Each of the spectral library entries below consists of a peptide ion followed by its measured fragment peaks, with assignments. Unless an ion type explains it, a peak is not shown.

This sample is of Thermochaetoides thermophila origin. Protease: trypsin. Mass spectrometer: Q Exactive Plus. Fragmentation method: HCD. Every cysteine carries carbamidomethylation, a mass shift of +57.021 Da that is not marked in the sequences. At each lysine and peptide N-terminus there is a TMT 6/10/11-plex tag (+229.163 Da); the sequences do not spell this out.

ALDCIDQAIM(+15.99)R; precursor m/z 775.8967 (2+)
m/z: 158.092 | I: 0.012 = y1-NH3
m/z: 175.119 | I: 0.053 = y1
m/z: 230.170 | I: 0.116 = tag ion
m/z: 273.211 | I: 0.019 = a1
m/z: 301.206 | I: 0.044 = b1
m/z: 414.291 | I: 0.025 = b2
m/z: 529.318 | I: 0.083 = b3
m/z: 570.335 | I: 0.096 = y5-CH4SO
m/z: 634.332 | I: 0.029 = y5
m/z: 685.362 | I: 0.012 = y6-CH4SO
m/z: 689.345 | I: 0.028 = b4
m/z: 743.897 | I: 1.000 = parent-CH4SO++
m/z: 767.389 | I: 0.012 = parent-NH3++
m/z: 802.430 | I: 0.026 = b5
m/z: 917.458 | I: 0.130 = b6
m/z: 958.475 | I: 0.068 = y8-CH4SO
m/z: 1017.520 | I: 0.010 = a7
m/z: 1022.471 | I: 0.015 = y8
m/z: 1045.517 | I: 0.027 = b7
m/z: 1116.550 | I: 0.050 = b8
m/z: 1186.590 | I: 0.033 = y10-CH4SO
m/z: 1201.645 | I: 0.022 = a9
m/z: 1229.640 | I: 0.024 = b9
Est. probability: 99%

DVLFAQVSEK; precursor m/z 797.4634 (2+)
m/z: 120.080 | I: 0.087 = imm F
m/z: 230.170 | I: 0.922 = tag ion
m/z: 345.196 | I: 0.752 = b1
m/z: 376.274 | I: 0.727 = y1
m/z: 416.269 | I: 0.336 = a2
m/z: 444.264 | I: 0.812 = b2
m/z: 505.317 | I: 0.224 = y2
m/z: 529.353 | I: 0.138 = a3
m/z: 557.348 | I: 1.000 = b3
m/z: 592.349 | I: 0.809 = y3
m/z: 676.421 | I: 0.158 = a4
m/z: 691.417 | I: 0.534 = y4
m/z: 704.416 | I: 0.727 = b4
m/z: 747.460 | I: 0.073 = a5
m/z: 775.454 | I: 0.619 = b5
m/z: 788.462 | I: 0.189 = parent-H2O++
m/z: 788.957 | I: 0.368 = parent-NH3++
m/z: 801.465 | I: 0.054 = y5-H2O
m/z: 802.450 | I: 0.132 = y5-NH3
m/z: 819.477 | I: 0.454 = y5
m/z: 875.516 | I: 0.103 = a6
m/z: 890.512 | I: 0.791 = y6
m/z: 903.512 | I: 0.731 = b6
m/z: 1002.580 | I: 0.461 = b7
m/z: 1037.581 | I: 0.814 = y7
m/z: 1089.610 | I: 0.200 = b8
m/z: 1150.665 | I: 0.553 = y8
m/z: 1200.637 | I: 0.105 = b9-H2O
m/z: 1218.658 | I: 0.170 = b9
m/z: 1249.732 | I: 0.236 = y9
Est. probability: 99%

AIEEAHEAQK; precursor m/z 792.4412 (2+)
m/z: 230.169 | I: 1.000 = tag ion
m/z: 273.212 | I: 0.170 = a1
m/z: 301.206 | I: 0.712 = b1
m/z: 376.275 | I: 0.563 = y1
m/z: 386.296 | I: 0.121 = a2
m/z: 414.290 | I: 0.556 = b2
m/z: 421.238 | I: 0.066 = y5++
m/z: 487.305 | I: 0.064 = y2-NH3
m/z: 504.333 | I: 0.380 = y2
m/z: 505.260 | I: 0.088 = b7++
m/z: 515.338 | I: 0.124 = a3
m/z: 543.332 | I: 0.596 = b3
m/z: 575.370 | I: 0.920 = y3
m/z: 604.807 | I: 0.068 = b9++
m/z: 642.343 | I: 0.130 = y9++
m/z: 644.380 | I: 0.162 = a4
m/z: 672.375 | I: 0.932 = b4
m/z: 686.403 | I: 0.068 = y4-H2O
m/z: 704.414 | I: 0.615 = y4
m/z: 715.411 | I: 0.109 = a5
m/z: 743.412 | I: 0.786 = b5
m/z: 783.437 | I: 0.468 = parent-H2O++
m/z: 783.934 | I: 0.492 = parent-NH3++
m/z: 841.470 | I: 0.828 = y5
m/z: 852.475 | I: 0.192 = a6
m/z: 880.469 | I: 0.491 = b6
m/z: 912.508 | I: 0.644 = y6
m/z: 981.519 | I: 0.096 = a7
m/z: 1009.512 | I: 0.800 = b7
m/z: 1041.550 | I: 0.506 = y7
m/z: 1080.550 | I: 0.398 = b8
m/z: 1152.591 | I: 0.100 = y8-H2O
m/z: 1170.595 | I: 0.597 = y8
m/z: 1208.607 | I: 0.403 = b9
m/z: 1283.673 | I: 0.466 = y9
Est. probability: 99%

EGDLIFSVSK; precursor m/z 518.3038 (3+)
m/z: 120.081 | I: 0.457 = imm F
m/z: 159.113 | I: 0.090 = internal SV-CO
m/z: 187.107 | I: 0.038 = internal SV
m/z: 207.112 | I: 0.045 = internal FS-CO
m/z: 217.097 | I: 0.065 = internal FS-H2O
m/z: 230.170 | I: 0.065 = tag ion
m/z: 235.107 | I: 0.050 = internal FS
m/z: 359.212 | I: 0.014 = b1
m/z: 376.275 | I: 0.215 = y1
m/z: 445.297 | I: 0.015 = y2-H2O
m/z: 463.307 | I: 1.000 = y2
m/z: 531.260 | I: 0.490 = b3
m/z: 562.375 | I: 0.256 = y3
m/z: 616.350 | I: 0.044 = a4
m/z: 631.397 | I: 0.028 = y4-H2O
m/z: 644.345 | I: 0.926 = b4
m/z: 649.407 | I: 0.385 = y4
m/z: 729.434 | I: 0.098 = a5
m/z: 757.428 | I: 0.675 = b5
m/z: 778.466 | I: 0.032 = y5-H2O
m/z: 796.476 | I: 0.167 = y5
m/z: 876.503 | I: 0.018 = a6
m/z: 904.498 | I: 0.073 = b6
m/z: 973.519 | I: 0.144 = b7-H2O
m/z: 991.529 | I: 0.044 = b7
Est. probability: 99%

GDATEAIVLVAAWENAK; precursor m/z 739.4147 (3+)
m/z: 159.091 | I: 0.154 = imm W
m/z: 185.164 | I: 0.057 = internal IV-CO
m/z: 213.160 | I: 0.080 = internal IV
m/z: 230.128 | I: 0.032 = internal AW-CO
m/z: 230.169 | I: 0.125 = tag ion
m/z: 258.122 | I: 0.039 = internal AW
m/z: 284.196 | I: 0.056 = internal AIV
m/z: 316.128 | I: 0.037 = internal WE
m/z: 376.274 | I: 0.320 = y1
m/z: 447.311 | I: 0.277 = y2
m/z: 544.329 | I: 0.037 = y3-NH3
m/z: 550.312 | I: 0.370 = y8-H2O++
m/z: 561.354 | I: 0.608 = y3
m/z: 574.302 | I: 0.033 = b4
m/z: 672.385 | I: 0.073 = y4-H2O
m/z: 673.371 | I: 0.082 = y4-NH3
m/z: 685.330 | I: 0.034 = b5-H2O
m/z: 690.397 | I: 0.636 = y4
m/z: 703.345 | I: 0.255 = b5
m/z: 746.385 | I: 0.031 = a6
m/z: 774.381 | I: 1.000 = b6
m/z: 859.456 | I: 0.084 = y5-NH3
m/z: 876.476 | I: 0.721 = y5
m/z: 887.466 | I: 0.953 = b7
m/z: 930.490 | I: 0.052 = y6-NH3
m/z: 947.512 | I: 0.474 = y6
m/z: 986.533 | I: 0.850 = b8
m/z: 1001.525 | I: 0.042 = y7-NH3
m/z: 1018.550 | I: 0.406 = y7
m/z: 1099.616 | I: 0.311 = b9
m/z: 1117.616 | I: 0.137 = y8
m/z: 1198.688 | I: 0.073 = b10
m/z: 1230.696 | I: 0.057 = y9
m/z: 1269.724 | I: 0.053 = b11
m/z: 1340.756 | I: 0.054 = b12
Est. probability: 99%

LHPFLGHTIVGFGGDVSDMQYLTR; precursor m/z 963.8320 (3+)
m/z: 110.071 | I: 0.326 = imm H
m/z: 120.080 | I: 0.052 = imm F
m/z: 175.118 | I: 0.072 = y1
m/z: 230.170 | I: 0.162 = tag ion
m/z: 239.113 | I: 0.083 = internal HT
m/z: 315.258 | I: 0.064 = a1
m/z: 343.253 | I: 0.174 = b1
m/z: 362.719 | I: 0.120 = b4++
m/z: 419.263 | I: 0.055 = b5++
m/z: 452.317 | I: 0.090 = a2
m/z: 480.311 | I: 0.520 = b2
m/z: 516.302 | I: 0.402 = b7++
m/z: 557.820 | I: 1.000 = b8-H2O++
m/z: 566.825 | I: 0.621 = b8++
m/z: 614.362 | I: 0.337 = b9-H2O++
m/z: 623.366 | I: 0.114 = b9++
m/z: 663.893 | I: 0.066 = b10-H2O++
m/z: 672.899 | I: 0.141 = b10++
m/z: 696.438 | I: 0.055 = a4
m/z: 701.414 | I: 0.093 = b11++
m/z: 724.432 | I: 0.248 = b4
m/z: 809.523 | I: 0.081 = a5
m/z: 811.411 | I: 0.409 = y6
m/z: 837.518 | I: 0.284 = b5
m/z: 894.539 | I: 0.518 = b6
m/z: 926.438 | I: 0.057 = y7
m/z: 1013.468 | I: 0.232 = y8
m/z: 1112.536 | I: 0.216 = y9
m/z: 1227.567 | I: 0.061 = y10
m/z: 1284.582 | I: 0.165 = y11
m/z: 1341.604 | I: 0.328 = y12
m/z: 1488.679 | I: 0.186 = y13
m/z: 1545.697 | I: 0.571 = y14
m/z: 1644.765 | I: 0.270 = y15
m/z: 1757.850 | I: 0.083 = y16
Est. probability: 99%